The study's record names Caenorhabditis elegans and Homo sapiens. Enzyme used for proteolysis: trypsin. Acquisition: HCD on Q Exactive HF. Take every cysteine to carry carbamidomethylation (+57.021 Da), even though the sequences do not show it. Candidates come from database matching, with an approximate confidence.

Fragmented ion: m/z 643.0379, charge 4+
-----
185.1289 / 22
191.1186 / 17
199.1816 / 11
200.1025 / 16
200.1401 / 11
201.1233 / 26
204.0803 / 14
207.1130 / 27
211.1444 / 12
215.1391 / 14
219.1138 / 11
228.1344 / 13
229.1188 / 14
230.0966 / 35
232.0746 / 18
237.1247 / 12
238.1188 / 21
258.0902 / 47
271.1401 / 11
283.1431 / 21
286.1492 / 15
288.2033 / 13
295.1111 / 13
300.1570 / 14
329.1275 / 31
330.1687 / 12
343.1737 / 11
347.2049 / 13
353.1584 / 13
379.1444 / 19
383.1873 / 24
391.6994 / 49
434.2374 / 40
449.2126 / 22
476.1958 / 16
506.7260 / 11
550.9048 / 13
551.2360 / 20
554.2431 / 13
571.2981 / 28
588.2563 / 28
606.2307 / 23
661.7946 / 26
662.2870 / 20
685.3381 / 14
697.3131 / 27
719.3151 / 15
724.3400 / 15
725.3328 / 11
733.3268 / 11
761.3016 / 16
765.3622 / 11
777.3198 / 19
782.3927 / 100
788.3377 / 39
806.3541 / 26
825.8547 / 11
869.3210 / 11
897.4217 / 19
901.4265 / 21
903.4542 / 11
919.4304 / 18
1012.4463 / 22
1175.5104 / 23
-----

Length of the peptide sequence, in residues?
22 residues long.

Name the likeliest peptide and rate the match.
{"SFSHM(ox)LSLPCAFYDDPNHSATR": "99%"}

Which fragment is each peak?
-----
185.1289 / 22 none
191.1186 / 17 internal-AF-CO
199.1816 / 11 none
200.1025 / 16 none
200.1401 / 11 none
201.1233 / 26 internal-LS
204.0803 / 14 internal-CA-CO
207.1130 / 27 a2
211.1444 / 12 internal-LP
215.1391 / 14 none
219.1138 / 11 internal-AF
228.1344 / 13 none
229.1188 / 14 y6 3+
230.0966 / 35 internal-PC-CO
232.0746 / 18 internal-CA
237.1247 / 12 none
238.1188 / 21 none
258.0902 / 47 internal-PC
271.1401 / 11 none
283.1431 / 21 none
286.1492 / 15 y5 2+
288.2033 / 13 none
295.1111 / 13 none
300.1570 / 14 none
329.1275 / 31 internal-PCA
330.1687 / 12 none
343.1737 / 11 y6 2+
347.2049 / 13 y3
353.1584 / 13 none
379.1444 / 19 internal-CAF
383.1873 / 24 y7-NH3 2+
391.6994 / 49 y7 2+
434.2374 / 40 y4
449.2126 / 22 y8 2+
476.1958 / 16 internal-PCAF
506.7260 / 11 y9 2+
550.9048 / 13 y14 3+
551.2360 / 20 y14 3+ 13C
554.2431 / 13 none
571.2981 / 28 y5
588.2563 / 28 y10 2+
606.2307 / 23 b5
661.7946 / 26 y11 2+
662.2870 / 20 none
685.3381 / 14 y6
697.3131 / 27 y12 2+
719.3151 / 15 b6
724.3400 / 15 none
725.3328 / 11 none
733.3268 / 11 none
761.3016 / 16 none
765.3622 / 11 y7-NH3
777.3198 / 19 y13 2+
782.3927 / 100 y7
788.3377 / 39 b7-H2O
806.3541 / 26 b7
825.8547 / 11 y14 2+
869.3210 / 11 none
897.4217 / 19 y8
901.4265 / 21 b8-H2O
903.4542 / 11 none
919.4304 / 18 b8
1012.4463 / 22 y9
1175.5104 / 23 y10
-----

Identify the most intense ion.
The identity of the m/z 782.3927 peak is y7: the last 7 residues (PNHSATR), charge 1+.

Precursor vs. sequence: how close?
Calculated m/z 643.0363 implies an error of +2.4 ppm.

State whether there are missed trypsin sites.
No site was missed.